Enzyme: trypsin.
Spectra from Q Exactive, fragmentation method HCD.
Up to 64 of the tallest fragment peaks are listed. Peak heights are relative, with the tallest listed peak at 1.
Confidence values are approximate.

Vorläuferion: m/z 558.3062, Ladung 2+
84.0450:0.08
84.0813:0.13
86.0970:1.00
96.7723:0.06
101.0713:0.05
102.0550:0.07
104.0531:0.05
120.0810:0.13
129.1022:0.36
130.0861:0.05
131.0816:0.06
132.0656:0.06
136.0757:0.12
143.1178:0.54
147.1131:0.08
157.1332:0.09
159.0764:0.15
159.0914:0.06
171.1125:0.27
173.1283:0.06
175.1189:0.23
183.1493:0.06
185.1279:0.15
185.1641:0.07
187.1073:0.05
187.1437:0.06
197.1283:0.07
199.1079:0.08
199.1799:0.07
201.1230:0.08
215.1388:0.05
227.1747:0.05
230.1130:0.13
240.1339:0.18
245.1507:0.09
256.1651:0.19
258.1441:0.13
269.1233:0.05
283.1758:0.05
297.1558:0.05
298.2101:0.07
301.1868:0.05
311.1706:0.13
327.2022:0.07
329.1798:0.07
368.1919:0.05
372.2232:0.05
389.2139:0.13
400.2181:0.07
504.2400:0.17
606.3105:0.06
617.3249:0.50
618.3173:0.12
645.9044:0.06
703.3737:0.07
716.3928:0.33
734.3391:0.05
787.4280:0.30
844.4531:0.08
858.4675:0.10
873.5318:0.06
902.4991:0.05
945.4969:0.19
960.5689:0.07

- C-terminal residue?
  R, arginine.

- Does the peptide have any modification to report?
  No, there is none to report.

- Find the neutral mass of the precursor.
  Mass (neutral) 1114.598 Da, computed as (m/z − 1.00728) × 2.

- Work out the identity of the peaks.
  175.1189 [y1+] | 389.2139 [y3+] | 504.2400 [y4+] | 617.3249 [y5+] | 716.3928 [y6+] | 787.4280 [y7+] | 858.4675 [y8+] | 945.4969 [y9+] | 171.1125 [b2+] | 258.1441 [b3+] | 329.1798 [b4+] | 400.2181 [b5+] | 240.1339 [b3-H2O+] | 311.1706 [b4-H2O+] | 143.1178 [a2+] | 301.1868 [a4+] | 372.2232 [a5+] | 131.0816 [internal SA-CO] | 159.0764 [internal SA] | 173.1283 [internal LS-CO] | 201.1230 [internal LS] | 230.1130 [internal SAA] | 86.0970 [L/I immonium]

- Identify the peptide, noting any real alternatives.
  GLSAAVLDVDR
Conf.: 99%
Next best: n/a

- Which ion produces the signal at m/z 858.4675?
  The peak at m/z 858.4675 comes from y8+, that is, the last 8 residues (AAVLDVDR), charge 1+.

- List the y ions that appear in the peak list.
  y1, y3, y4, y5, y6, y7, y8 and y9.